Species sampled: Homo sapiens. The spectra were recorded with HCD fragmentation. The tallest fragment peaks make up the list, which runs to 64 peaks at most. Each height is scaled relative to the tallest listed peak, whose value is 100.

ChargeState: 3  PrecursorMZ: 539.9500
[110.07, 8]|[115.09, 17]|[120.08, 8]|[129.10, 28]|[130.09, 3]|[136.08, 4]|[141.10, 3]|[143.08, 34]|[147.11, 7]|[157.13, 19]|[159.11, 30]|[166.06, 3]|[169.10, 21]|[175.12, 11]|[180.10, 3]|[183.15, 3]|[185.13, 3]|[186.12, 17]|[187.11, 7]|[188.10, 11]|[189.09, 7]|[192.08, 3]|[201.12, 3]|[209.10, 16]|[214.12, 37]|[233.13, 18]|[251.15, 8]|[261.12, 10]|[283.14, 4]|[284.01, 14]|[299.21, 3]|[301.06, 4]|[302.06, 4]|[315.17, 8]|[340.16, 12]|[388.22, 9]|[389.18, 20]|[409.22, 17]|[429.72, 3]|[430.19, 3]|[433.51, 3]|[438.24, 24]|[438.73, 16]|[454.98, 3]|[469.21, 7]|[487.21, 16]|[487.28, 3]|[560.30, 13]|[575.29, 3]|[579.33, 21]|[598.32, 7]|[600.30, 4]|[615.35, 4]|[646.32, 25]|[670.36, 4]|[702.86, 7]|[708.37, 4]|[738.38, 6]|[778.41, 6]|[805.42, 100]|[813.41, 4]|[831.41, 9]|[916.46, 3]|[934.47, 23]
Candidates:
1. AAALGDGKEPEGIFSR	fairly high
Formula: C70H112N20O24 | Precursor error: +7.6 ppm | Intensity explained: 50% | From protein: Large ribosomal subunit protein bL20m (MRPL20, Q9BYC9) | Observed mass: 1616.828 Da
Fragment assignments: 175.12: y1, 409.22: y3, 579.33: y5, 708.37: y6, 805.42: y7, 934.47: y8, 560.30: y10^2, 646.32: y12^2, 702.86: y13^2, 738.38: y14^2, 143.08: b2, 214.12: b3, 813.41: b9, 916.46: y8-H2O, 115.09: a2, 186.12: a3, 157.13: int. AL-CO, 185.13: int. AL, 315.17: int. GKE, 430.19: int. DGKE, 120.08: imm. F